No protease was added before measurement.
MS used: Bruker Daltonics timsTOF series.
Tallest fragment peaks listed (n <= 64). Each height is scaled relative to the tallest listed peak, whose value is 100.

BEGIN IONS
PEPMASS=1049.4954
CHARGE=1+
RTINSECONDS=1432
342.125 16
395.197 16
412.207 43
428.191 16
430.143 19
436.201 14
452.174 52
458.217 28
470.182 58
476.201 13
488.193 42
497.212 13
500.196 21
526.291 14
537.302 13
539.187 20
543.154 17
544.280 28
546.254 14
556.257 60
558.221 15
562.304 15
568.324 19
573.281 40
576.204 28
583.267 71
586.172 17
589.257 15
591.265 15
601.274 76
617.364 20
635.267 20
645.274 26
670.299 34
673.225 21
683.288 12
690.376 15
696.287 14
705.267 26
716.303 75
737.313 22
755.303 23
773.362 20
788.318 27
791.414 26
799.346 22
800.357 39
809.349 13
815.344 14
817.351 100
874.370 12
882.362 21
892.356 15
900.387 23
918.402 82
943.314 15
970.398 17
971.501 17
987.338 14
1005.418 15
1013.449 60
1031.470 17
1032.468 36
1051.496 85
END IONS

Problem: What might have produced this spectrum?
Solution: EETQIDTTL (99%)

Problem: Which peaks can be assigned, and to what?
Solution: 817.351 b7, 918.402 b8, 601.274 b5, 716.303 b6, 583.267 b5-H2O, 470.182 b4-H2O, 488.193 b4, 573.281 a5, 1032.468 precursor-NH3, 544.280 y5-H2O, 458.217 internal-TQID, 791.414 y7, 900.387 b8-H2O, 799.346 b7-H2O, 1031.470 precursor-H2O, 690.376 y6, 562.304 y5

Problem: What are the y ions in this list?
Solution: y5, y6 and y7.

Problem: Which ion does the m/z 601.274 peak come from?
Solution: m/z 601.274 represents b5, namely the first 5 residues (EETQI), charge 1+.

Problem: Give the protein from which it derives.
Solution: Integrin beta-4 (ITGB4, P16144), residues 88 to 96.

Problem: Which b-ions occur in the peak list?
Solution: b4, b5, b6, b7 and b8.